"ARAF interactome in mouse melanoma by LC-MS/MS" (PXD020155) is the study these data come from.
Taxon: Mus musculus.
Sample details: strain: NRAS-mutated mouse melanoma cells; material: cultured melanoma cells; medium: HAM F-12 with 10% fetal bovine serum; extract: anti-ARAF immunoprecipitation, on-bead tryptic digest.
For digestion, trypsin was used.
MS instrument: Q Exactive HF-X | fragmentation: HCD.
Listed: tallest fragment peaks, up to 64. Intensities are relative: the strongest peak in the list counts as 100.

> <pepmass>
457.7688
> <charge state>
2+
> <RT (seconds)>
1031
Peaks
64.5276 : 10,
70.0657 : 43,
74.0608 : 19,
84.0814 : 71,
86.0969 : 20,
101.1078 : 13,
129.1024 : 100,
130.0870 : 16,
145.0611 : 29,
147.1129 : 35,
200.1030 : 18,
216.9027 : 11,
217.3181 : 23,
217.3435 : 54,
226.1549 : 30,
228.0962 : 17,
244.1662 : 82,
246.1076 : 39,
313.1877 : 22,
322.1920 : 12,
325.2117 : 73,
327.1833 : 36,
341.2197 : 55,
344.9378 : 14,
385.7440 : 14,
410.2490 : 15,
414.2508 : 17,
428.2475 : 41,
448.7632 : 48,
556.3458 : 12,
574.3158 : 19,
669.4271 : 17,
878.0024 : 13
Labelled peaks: 70.07 (imm P), 74.06 (imm T), 84.08 (imm K-NH3), 86.10 (imm L/I), 101.11 (imm K), 129.10 (y1-H2O), 130.09 (y1-NH3), 145.06 (b2), 147.11 (y1), 226.15 (y2-H2O), 228.10 (b3-H2O), 244.17 (y2), 246.11 (b3), 313.19 (int KSP), 327.18 (b7-H2O^2), 341.22 (y3), 385.74 (y7^2), 414.25 (y8^2), 428.25 (y4), 448.76 (parent-H2O^2), 556.35 (y5), 574.32 (b6), 669.43 (y6)
Best match: SGTLKSPPK (firm, 99%)
Elemental formula: C40H71N11O13 | Theoretical neutral mass: 913.5233 Da | Mass error: -0.3 ppm | Share of listed intensity explained: 77% | Bonds covered: 8 of 8 | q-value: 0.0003 | Protein: Rho guanine nucleotide exchange factor 7 (Arhgef7, Q9ES28) | Precursor neutral mass: 913.523 Da